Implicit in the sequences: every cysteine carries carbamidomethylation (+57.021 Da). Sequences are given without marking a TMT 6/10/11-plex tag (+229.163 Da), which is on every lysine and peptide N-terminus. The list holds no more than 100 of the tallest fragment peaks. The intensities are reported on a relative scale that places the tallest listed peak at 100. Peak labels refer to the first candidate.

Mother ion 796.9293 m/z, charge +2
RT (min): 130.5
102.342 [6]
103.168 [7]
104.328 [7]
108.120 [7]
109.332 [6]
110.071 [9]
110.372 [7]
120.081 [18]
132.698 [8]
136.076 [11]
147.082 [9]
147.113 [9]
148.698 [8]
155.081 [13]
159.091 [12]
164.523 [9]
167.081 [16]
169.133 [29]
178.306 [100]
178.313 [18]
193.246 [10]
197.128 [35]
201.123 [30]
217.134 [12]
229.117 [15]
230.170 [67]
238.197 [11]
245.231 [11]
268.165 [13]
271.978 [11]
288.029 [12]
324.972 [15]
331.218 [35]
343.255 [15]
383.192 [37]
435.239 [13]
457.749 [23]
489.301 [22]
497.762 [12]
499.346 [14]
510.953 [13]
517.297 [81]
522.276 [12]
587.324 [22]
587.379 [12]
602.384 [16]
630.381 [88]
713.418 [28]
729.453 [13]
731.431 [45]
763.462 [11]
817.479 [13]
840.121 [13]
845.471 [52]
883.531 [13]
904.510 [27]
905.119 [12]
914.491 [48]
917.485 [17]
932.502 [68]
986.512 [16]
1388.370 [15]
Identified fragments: 331.218 b1 | 517.297 b2 | 630.381 b3 | 731.431 b4 | 845.471 b5 | 932.502 b6 | 713.418 b4-18 | 914.491 b6-18 | 489.301 a2 | 602.384 a3 | 817.479 a5 | 904.510 a6 | 268.165 int. PVA | 383.192 int. PVAD | 120.081 imm F | 159.091 imm W | 230.170 tag ion
Rank 1: TWITNSPVADLF, firm, 99%
Formula: C72[13C]4H114N15[15N]O21
Monoisotopic mass: 1591.8449 Da
Intensity explained: 49%
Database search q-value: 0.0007
Cleavage: one end was not made by the enzyme

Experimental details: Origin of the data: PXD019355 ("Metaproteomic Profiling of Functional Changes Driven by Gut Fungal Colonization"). Material from Mus musculus was analysed. Jejunal tissue lysed by bead-beating, trypsin digested, TMT 6-plex labelled, C18 nanoLC 120 min gradient, Orbitrap Fusion Lumos with MS2 and MS3 (SPS) acquisition. The proteins had been digested by trypsin. Spectra were acquired by HCD fragmentation; the instrument was Orbitrap Fusion Lumos.